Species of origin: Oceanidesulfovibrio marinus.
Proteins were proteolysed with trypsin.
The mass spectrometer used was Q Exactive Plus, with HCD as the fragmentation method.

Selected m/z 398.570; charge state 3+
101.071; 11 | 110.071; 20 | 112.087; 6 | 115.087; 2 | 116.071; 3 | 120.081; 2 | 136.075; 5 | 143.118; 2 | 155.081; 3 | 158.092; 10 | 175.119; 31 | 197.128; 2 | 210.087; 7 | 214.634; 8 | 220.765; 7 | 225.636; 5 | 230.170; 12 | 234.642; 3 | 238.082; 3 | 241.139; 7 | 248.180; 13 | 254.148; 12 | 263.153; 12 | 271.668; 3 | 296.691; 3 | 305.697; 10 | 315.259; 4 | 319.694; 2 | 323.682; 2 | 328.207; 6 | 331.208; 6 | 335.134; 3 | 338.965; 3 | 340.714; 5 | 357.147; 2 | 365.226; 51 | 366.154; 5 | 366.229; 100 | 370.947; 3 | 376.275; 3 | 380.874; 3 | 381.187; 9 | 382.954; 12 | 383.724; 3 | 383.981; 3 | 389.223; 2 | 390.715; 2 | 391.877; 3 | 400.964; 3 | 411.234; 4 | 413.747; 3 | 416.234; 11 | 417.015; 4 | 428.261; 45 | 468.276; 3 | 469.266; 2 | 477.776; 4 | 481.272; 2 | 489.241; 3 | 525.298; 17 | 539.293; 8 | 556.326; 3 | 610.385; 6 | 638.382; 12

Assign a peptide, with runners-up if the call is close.
(+229.16)-HTGLQPGVR (98%)

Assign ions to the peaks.
y1 (175.119) | y3 (331.208) | y4 (428.261) | y4 2+ (214.634) | b2 (468.276) | b2 2+ (234.642) | b3 (525.298) | b3 2+ (263.153) | b4 (638.382) | b4 2+ (319.694) | b5 2+ (383.724) | y1-NH3 (158.092) | y4-NH3 (411.234) | y5-NH3 (539.293) | b2-H2O 2+ (225.636) | b3-H2O 2+ (254.148) | a4 (610.385) | immonium Q (101.071) | immonium H (110.071) | immonium R-NH3 (112.087) | intact tag (230.170)

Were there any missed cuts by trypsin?
Zero missed sites.

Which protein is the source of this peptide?
Polysaccharide deacetylase (E8L03_13045, A0ABX6NHU7), residues 496 to 504; it is shared, with other genes numbering 1.

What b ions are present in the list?
b2, b3, b4 and b5.

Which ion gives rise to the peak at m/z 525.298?
Peak at m/z 525.298, assigned b3: the first 3 residues (HTG), charge 1+.